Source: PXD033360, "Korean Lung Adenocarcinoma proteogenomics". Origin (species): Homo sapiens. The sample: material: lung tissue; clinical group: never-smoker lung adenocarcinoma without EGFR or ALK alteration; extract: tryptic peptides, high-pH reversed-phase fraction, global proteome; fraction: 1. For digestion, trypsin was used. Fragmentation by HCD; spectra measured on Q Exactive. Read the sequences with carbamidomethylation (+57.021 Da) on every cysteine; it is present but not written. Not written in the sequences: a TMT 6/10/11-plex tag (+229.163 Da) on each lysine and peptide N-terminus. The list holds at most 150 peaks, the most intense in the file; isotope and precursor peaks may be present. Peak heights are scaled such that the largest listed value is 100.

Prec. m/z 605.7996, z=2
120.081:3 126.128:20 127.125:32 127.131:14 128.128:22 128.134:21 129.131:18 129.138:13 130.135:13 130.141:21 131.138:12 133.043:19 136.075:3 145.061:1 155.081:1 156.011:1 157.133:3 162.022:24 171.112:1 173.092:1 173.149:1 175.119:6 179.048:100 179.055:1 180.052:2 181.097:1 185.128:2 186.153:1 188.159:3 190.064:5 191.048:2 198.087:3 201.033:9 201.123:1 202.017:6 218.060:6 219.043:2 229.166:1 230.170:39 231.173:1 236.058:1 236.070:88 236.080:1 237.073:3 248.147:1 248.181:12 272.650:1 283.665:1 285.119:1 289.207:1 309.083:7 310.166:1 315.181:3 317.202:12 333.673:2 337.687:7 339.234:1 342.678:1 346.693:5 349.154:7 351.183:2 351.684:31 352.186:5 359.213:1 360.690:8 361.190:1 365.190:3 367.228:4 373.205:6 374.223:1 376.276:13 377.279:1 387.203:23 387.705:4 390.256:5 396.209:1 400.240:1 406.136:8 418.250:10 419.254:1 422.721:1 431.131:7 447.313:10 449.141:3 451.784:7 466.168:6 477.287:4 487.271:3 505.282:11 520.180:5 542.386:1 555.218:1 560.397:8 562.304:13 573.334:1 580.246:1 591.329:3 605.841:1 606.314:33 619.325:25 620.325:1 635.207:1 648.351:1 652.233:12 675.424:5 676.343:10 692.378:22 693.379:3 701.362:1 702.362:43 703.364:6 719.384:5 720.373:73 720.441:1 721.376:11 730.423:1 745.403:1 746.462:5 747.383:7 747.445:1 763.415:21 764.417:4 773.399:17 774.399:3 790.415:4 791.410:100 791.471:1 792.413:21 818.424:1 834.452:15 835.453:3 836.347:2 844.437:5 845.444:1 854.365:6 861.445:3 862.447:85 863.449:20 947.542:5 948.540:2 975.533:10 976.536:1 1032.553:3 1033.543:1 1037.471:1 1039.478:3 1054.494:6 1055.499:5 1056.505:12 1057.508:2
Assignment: STSGGTAALGC, probability 99%
Molecular formula: C45[13C]4H84N13[15N]O19S
Precursor mass error: -1.3 ppm
Explained intensity: 71%
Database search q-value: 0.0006
Precursor neutral mass: 1209.585 Da
Residues whose order the peaks leave open: none
Fragment matches: {"126.128": "tag reporter", "127.125": "tag reporter", "127.131": "tag reporter", "128.128": "tag reporter", "128.134": "tag reporter", "129.131": "tag reporter", "129.138": "tag reporter", "130.135": "tag reporter", "130.141": "tag reporter", "131.138": "tag reporter", "133.043": "Imm-C(cam)", "145.061": "int SG", "155.081": "int TA-H2O", "157.133": "int AL-CO", "171.112": "int LG", "173.092": "int TA", "179.048": "y(1)", "180.052": "y(1) iso1", "185.128": "int AL", "218.060": "y(2)-H2O", "230.170": "tag ion", "231.173": "tag ion iso1", "236.070": "y(2)", "237.073": "y(2) iso1", "289.207": "a(1)", "317.202": "b(1)", "349.154": "y(3)", "390.256": "a(2)", "400.240": "b(2)-H2O", "418.250": "b(2)", "419.254": "b(2) iso1", "477.287": "a(3)", "487.271": "b(3)-H2O", "505.282": "b(3)", "562.304": "b(4)", "591.329": "a(5)", "619.325": "b(5)", "620.325": "b(5) iso1", "692.378": "a(6)", "693.379": "a(6) iso1", "702.362": "b(6)-H2O", "703.364": "b(6)-H2O iso1", "720.373": "b(6)", "721.376": "b(6) iso1", "763.415": "a(7)", "764.417": "a(7) iso1", "773.399": "b(7)-H2O", "774.399": "b(7)-H2O iso1", "791.410": "b(7)", "792.413": "b(7) iso1", "834.452": "a(8)", "835.453": "a(8) iso1", "844.437": "b(8)-H2O", "845.444": "b(8)-H2O iso1", "862.447": "b(8)", "863.449": "b(8) iso1", "947.542": "a(9)", "948.540": "a(9) iso1", "975.533": "b(9)", "976.536": "b(9) iso1", "1032.553": "b(10)"}